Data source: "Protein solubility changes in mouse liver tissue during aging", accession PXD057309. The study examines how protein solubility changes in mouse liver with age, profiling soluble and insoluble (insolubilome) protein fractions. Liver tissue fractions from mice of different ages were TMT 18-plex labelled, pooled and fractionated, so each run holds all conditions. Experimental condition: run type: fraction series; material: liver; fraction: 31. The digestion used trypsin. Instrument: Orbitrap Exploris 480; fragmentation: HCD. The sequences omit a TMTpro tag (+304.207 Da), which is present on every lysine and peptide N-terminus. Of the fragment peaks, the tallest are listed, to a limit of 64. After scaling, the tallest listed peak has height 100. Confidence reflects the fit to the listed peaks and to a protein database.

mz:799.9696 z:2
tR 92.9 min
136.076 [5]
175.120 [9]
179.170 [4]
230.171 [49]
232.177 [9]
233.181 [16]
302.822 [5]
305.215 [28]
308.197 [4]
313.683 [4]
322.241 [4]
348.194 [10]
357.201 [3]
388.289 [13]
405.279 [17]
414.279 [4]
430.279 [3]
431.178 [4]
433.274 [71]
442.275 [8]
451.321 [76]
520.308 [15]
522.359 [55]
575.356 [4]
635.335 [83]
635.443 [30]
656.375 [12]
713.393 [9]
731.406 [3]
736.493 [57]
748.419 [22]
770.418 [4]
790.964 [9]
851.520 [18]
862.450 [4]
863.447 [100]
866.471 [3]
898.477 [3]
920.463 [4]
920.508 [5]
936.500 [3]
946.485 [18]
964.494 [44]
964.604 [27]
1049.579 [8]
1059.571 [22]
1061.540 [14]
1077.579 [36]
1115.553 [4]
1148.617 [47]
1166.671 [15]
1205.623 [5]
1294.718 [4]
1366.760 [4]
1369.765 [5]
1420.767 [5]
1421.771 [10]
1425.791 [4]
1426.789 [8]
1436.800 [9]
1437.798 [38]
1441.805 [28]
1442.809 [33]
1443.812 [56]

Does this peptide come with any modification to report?
No modification to report.

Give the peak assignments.
451.321 is y(1) | 522.359 is y(2) | 635.443 is y(3) | 736.493 is y(4) | 851.520 is y(5) | 964.604 is y(6) | 1166.671 is y(8) | 433.274 is b(1) | 520.308 is b(2) | 635.335 is b(3) | 748.419 is b(4) | 863.447 is b(5) | 964.494 is b(6) | 1077.579 is b(7) | 1148.617 is b(8) | 946.485 is b(6)-H2O | 1059.571 is b(7)-H2O | 405.279 is a(1) | 936.500 is a(6) | 1049.579 is a(7) | 790.964 is precursor-H2O²⁺ | 431.178 is int(SDLD) | 305.215 is whole tag

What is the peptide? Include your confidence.
QSDLDTLAK [almost certain, 99%]

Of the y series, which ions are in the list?
y1, y2, y3, y4, y5, y6 and y8.

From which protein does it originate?
Ornithine transcarbamylase, mitochondrial (Otc, P11725), residues 145 to 153.

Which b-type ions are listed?
b1, b2, b3, b4, b5, b6, b7 and b8.

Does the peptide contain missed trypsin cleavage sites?
Missed cleavages: none.